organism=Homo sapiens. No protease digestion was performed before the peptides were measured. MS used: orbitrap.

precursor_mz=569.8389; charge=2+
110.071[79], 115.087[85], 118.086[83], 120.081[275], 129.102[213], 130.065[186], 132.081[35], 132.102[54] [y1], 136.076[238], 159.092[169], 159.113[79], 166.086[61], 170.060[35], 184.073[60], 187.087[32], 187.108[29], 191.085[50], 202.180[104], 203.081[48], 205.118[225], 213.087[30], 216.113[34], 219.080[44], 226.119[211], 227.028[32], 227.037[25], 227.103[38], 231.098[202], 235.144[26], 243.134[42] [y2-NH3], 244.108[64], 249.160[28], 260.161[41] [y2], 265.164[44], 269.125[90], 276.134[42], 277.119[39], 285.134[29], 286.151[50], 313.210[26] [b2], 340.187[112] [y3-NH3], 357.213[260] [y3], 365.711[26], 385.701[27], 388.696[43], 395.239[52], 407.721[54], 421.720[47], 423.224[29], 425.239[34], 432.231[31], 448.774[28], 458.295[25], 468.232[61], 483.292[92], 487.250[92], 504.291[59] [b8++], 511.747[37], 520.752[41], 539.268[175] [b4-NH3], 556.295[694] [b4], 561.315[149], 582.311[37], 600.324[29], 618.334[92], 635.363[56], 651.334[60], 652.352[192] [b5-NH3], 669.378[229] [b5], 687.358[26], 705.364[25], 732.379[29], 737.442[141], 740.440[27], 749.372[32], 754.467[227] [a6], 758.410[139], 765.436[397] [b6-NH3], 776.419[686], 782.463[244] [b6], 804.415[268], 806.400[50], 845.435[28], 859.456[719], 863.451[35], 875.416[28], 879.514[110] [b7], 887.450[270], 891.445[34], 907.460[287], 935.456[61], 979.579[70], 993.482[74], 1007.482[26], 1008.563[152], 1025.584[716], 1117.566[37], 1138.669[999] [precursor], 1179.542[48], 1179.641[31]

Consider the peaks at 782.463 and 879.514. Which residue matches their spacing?
Here the gap is 97.051, a match for proline (P) with its residue mass of 97.053.

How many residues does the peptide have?
The peptide is 9 residues long.

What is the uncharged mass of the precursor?
It is 1137.663 Da, since (m/z − 1.00728) × 2 gives that value.

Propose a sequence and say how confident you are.
#1 RRQDLLPQL - 0.99

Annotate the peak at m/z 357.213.
m/z 357.213 is assigned as y3, that is, the last 3 residues (PQL), charge 1+.